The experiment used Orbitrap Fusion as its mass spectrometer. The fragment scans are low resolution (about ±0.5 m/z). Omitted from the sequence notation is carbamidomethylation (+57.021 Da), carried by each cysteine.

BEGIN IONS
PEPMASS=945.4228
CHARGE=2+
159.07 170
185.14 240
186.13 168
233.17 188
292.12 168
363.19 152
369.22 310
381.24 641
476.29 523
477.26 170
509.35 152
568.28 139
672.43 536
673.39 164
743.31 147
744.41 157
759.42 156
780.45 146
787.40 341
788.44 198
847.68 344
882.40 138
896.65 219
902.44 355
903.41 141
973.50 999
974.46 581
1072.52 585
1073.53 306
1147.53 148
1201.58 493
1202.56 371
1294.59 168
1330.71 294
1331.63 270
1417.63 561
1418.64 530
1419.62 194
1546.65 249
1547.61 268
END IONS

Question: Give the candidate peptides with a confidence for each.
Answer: ASGQESEEVADDYQPVR(+10.01), confident

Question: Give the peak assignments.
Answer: 159.07 (b2), 185.14 (y1), 363.19 (y3-H2O), 381.24 (y3), 509.35 (y4), 672.43 (y5), 673.39 (y5 13C), 787.40 (y6), 788.44 (y6 13C), 902.44 (y7), 903.41 (y7 13C), 973.50 (y8), 974.46 (y8 13C), 1072.52 (y9), 1073.53 (y9 13C), 1201.58 (y10), 1202.56 (y10 13C), 1330.71 (y11), 1331.63 (y11 13C), 1417.63 (y12), 1418.64 (y12 13C), 1546.65 (y13), 1547.61 (y13 13C)

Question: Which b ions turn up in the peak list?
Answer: b2.

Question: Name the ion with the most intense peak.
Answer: The peak at m/z 973.50 is the ion y8, which here means the last 8 residues (ADDYQPVR), charge 1+.

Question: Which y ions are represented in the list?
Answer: y1, y3, y4, y5, y6, y7, y8, y9, y10, y11, y12 and y13.

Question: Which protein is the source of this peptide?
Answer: E3 ubiquitin-protein ligase RNF168 (RNF168, Q8IYW5), residues 92 to 108.